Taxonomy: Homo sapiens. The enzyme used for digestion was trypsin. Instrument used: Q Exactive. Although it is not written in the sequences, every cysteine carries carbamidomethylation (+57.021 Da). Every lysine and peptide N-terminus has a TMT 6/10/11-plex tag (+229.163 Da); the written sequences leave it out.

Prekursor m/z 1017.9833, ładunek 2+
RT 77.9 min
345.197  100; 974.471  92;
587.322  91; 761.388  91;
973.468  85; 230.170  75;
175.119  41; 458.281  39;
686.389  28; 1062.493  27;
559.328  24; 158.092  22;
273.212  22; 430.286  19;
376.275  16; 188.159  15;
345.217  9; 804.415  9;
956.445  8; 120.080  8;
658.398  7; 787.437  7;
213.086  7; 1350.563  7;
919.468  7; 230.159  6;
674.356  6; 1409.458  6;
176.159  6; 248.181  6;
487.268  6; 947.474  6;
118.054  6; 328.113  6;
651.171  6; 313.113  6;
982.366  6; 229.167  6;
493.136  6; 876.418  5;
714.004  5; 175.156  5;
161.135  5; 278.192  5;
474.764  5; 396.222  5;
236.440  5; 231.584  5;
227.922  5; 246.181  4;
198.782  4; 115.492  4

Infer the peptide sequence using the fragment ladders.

The precursor, m/z 1017.9833 with charge state 2+, has neutral mass 2033.952 Da.

y series from the C-terminal end, starting value H2O + H+ (19.018):
y1 175.119: +156.101 = R
y 674.356: +499.237 = a gap that this step does not resolve
y 761.388: +87.032 = S
y 876.418: +115.030 = D
y 973.468: +97.050 = P
What remains between the final y ion and the whole peptide (MH+)? 1061.49 = a gap that this step does not resolve

The b ladder begins at 1.007 (a proton) and is read from the N-terminus:
b1 345.197: +344.190 = D with the terminal +229.16
b2 458.281: +113.084 = L/I
b3 587.322: +129.041 = E
b4 686.389: +99.067 = V
b5 787.437: +101.048 = T
b6 947.474: +160.037 = C(+57.02)
b7 1062.493: +115.019 = D

Reading, N- to C-terminus: DLEVTCDPDS[499.237 Da]R (unresolved stretches are given as masses). Each L may be isoleucine.

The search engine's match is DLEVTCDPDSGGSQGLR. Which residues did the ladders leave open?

GGSQGL accounts for the 499.237 gap (calc. 499.239).
Peptide mass: 2033.953 Da (calculated).

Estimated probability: 99%
Ion assignments:
y1 +R	175.119
y7	674.356
y8 +S	761.388
y9 +D	876.418
y10 +P	973.468
b1 +D	345.197
b2 +L	458.281
b3 +E	587.322
b4 +V	686.389
b5 +T	787.437
b6 +C	947.474
b7 +D	1062.493
y1-NH3	158.092
y10-NH3	956.445
a2	430.286
a3	559.328
a4	658.398
a6	919.468
internal DP	213.086
internal DPD	328.113
cleaved tag	230.170
y10+i	974.471